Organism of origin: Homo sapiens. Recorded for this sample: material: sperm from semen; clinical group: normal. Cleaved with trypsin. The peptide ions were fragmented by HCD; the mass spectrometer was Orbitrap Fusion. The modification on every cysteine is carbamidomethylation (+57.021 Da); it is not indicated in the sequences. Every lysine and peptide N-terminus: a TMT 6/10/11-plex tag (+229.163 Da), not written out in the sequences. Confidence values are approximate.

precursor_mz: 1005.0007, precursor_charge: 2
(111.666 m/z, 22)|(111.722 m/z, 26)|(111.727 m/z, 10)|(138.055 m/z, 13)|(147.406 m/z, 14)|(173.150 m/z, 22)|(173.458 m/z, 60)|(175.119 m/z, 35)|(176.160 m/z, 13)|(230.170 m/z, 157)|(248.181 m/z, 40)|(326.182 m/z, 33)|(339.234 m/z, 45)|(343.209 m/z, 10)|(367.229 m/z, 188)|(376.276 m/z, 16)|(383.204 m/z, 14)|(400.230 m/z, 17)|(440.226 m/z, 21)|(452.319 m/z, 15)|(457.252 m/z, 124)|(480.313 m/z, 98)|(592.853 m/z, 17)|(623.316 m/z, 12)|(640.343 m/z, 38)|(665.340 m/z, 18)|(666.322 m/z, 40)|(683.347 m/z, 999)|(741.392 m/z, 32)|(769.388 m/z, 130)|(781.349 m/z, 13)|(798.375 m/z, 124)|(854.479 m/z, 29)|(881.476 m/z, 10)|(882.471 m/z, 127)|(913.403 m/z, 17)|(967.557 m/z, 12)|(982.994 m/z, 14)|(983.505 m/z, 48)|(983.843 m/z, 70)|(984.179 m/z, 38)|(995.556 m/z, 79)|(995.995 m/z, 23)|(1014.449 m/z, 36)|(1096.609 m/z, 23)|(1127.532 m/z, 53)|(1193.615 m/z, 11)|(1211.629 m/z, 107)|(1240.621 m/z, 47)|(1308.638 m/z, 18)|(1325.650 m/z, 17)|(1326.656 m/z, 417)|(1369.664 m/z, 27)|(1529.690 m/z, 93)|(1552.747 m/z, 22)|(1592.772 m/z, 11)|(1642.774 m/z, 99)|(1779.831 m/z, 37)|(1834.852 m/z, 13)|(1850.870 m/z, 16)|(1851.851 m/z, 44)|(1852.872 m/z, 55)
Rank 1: HLCEILTDDPEGGPAR - 0.99
Modifications: only the fixed ones
Mass error: -0.9 ppm
Bond coverage: 13 of 15
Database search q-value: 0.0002
From protein: Ropporin-1-like protein (ROPN1L, Q96C74)
Position in protein: 147-162
Species: Homo sapiens
Precursor neutral mass: 2007.987 Da
Peaks accounted for: 175.12 -> y1, 230.17 -> tag ion, 326.18 -> y3-NH3, 339.23 -> a1, 343.21 -> y3, 367.23 -> b1, 383.20 -> y4-NH3, 400.23 -> y4, 440.23 -> y5-NH3, 452.32 -> a2, 457.25 -> y5, 480.31 -> b2, 640.34 -> b3, 665.34 -> y7-H2O, 666.32 -> y7-NH3, 683.35 -> y7, 741.39 -> a4, 769.39 -> b4, 781.35 -> y8-NH3, 798.38 -> y8, 854.48 -> a5, 882.47 -> b5, 913.40 -> y9, 967.56 -> a6, 995.56 -> b6, 996.00 -> precursor-H2O++, 1014.45 -> y10, 1096.61 -> b7, 1127.53 -> y11, 1193.62 -> b8-H2O, 1211.63 -> b8, 1240.62 -> y12, 1308.64 -> b9-H2O, 1326.66 -> b9, 1369.66 -> y13, 1529.69 -> y14, 1552.75 -> b11, 1642.77 -> y15